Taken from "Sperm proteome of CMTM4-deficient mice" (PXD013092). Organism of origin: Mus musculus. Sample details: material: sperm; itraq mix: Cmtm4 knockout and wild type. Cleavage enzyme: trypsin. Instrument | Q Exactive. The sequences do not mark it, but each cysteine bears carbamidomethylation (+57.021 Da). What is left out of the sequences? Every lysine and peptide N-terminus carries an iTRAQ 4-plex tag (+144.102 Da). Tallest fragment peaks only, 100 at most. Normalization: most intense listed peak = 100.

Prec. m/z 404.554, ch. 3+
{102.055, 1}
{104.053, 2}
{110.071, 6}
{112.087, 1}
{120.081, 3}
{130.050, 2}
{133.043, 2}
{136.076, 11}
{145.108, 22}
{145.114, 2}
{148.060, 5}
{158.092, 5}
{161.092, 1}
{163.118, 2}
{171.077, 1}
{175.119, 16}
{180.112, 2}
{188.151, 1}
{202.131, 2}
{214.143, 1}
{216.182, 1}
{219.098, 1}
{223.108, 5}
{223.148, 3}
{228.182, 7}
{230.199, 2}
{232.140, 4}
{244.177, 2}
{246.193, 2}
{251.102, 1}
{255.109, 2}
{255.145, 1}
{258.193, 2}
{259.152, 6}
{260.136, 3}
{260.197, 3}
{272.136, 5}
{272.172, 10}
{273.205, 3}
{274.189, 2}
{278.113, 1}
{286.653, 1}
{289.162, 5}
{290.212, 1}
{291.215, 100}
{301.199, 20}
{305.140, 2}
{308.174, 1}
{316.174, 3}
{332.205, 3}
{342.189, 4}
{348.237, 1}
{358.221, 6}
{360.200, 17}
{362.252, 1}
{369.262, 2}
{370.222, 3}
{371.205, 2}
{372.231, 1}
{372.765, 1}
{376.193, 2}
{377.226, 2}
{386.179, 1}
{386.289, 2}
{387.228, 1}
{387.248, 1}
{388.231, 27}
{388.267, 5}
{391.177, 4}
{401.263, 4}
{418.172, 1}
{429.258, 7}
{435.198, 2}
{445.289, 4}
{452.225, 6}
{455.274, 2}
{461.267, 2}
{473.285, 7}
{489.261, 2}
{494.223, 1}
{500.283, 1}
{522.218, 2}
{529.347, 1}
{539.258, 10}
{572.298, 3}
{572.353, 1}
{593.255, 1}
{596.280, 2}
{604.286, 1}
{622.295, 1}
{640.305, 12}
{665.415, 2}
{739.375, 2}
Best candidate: NTIVTSYNR [firm]
Monoisotopic mass: 1210.6428 Da; Matched intensity: 31%; Protein: Aconitate hydratase, mitochondrial (Aco2, Q99KI0); Neutral mass: 1210.640 Da
Interpreted peaks:
175.119 → y1
289.162 → y2
452.225 → y3
539.258 → y4
640.305 → y5
739.375 → y6
259.152 → b1
360.200 → b2
473.285 → b3
572.353 → b4
158.092 → y1-NH3
272.136 → y2-NH3
435.198 → y3-NH3
622.295 → y5-H2O
342.189 → b2-H2O
455.274 → b3-H2O
332.205 → a2
445.289 → a3
112.087 → imm R-NH3
136.076 → imm Y
145.108 → intact tag